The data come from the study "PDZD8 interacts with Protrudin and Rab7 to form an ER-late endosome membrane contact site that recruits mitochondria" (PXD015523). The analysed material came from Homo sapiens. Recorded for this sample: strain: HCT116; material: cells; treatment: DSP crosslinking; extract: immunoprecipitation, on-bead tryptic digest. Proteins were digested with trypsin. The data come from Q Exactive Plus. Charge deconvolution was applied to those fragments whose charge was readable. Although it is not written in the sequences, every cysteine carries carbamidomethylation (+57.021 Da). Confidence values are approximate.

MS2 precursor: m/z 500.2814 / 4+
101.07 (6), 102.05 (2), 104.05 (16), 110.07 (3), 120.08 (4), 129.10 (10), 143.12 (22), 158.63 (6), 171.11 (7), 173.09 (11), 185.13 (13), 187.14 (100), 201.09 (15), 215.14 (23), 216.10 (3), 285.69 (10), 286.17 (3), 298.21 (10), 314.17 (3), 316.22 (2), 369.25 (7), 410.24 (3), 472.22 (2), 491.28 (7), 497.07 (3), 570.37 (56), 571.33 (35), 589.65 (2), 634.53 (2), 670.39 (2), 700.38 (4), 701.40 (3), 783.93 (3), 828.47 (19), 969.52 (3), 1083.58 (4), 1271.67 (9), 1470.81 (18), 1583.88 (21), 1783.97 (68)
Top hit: TLAEIAKVELDNMPLRGK, probability 0.90
Modified residues: none | Calculated monoisotopic mass: 1997.0979 Da | Matched intensity: 72% | Bonds covered: 8 of 17 | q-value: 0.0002 | Protein's organism: Homo sapiens | Observed mass: 1997.096 Da
Peak identities:
  187.14 a2
  1783.97 y16
  570.37 y5
  215.14 b2
  1583.88 y14
  1470.81 y13
  104.05 imm. M
  201.09 int. AE
  185.13 int. LA
  173.09 int. AE-CO
  129.10 y1-H2O
  285.69 y5²⁺
  1271.67 y11
  700.38 y12²⁺
  701.40 y6
  314.17 int. LAE
  286.17 b3
  783.93 y14-NH3²⁺
  102.05 imm. E